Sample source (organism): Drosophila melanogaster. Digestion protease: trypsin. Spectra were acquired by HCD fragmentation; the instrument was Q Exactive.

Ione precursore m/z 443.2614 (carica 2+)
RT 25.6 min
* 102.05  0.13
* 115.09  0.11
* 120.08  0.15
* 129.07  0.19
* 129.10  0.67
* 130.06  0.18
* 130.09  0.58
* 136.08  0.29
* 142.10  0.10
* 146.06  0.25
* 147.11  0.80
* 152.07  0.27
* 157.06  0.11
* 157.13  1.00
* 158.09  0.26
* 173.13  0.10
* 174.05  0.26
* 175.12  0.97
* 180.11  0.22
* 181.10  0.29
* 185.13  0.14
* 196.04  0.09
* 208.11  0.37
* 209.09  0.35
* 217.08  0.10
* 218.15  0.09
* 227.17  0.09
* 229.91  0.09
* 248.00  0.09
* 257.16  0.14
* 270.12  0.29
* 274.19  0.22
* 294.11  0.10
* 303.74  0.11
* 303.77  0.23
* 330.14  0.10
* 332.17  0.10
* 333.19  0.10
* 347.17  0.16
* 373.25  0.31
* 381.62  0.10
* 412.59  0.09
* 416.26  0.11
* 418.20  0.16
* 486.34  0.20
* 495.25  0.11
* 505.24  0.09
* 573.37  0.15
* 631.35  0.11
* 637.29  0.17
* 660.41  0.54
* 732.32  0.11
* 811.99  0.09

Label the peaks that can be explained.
{"y1": 175.12, "y6": 660.41, "b2-H2O": 208.11, "b2-NH3": 209.09, "y3": 373.25, "y1-NH3": 158.09, "y2": 274.19, "y4": 486.34, "y5": 573.37, "y2-NH3": 257.16}

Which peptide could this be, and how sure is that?
QPSSIVVR
P(correct): 99%